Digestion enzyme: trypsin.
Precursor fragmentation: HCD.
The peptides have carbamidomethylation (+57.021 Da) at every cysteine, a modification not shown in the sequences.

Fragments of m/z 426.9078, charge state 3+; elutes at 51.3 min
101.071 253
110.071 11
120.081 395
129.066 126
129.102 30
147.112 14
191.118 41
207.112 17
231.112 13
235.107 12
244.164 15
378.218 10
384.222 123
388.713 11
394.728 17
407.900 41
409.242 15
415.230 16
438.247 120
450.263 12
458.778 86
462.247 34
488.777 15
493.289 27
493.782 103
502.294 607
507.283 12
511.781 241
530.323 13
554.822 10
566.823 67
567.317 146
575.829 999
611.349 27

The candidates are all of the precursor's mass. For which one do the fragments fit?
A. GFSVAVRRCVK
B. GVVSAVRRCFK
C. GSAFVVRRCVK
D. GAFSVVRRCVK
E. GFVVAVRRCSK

Candidate D.

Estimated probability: 0.99
Peak annotations:
101.07  a2
120.08  Imm-F
129.07  b2
129.10  y1-H2O
147.11  y1
207.11  FS-CO internal
235.11  FS internal
384.22  y9³⁺
407.90  y10³⁺
409.24  y6²⁺
450.26  y7-NH3²⁺
458.78  y7²⁺
493.29  y8-H2O²⁺
493.78  y8-NH3²⁺
502.29  y8²⁺
566.82  y9-H2O²⁺
567.32  y9-NH3²⁺
575.83  y9²⁺
611.35  y10²⁺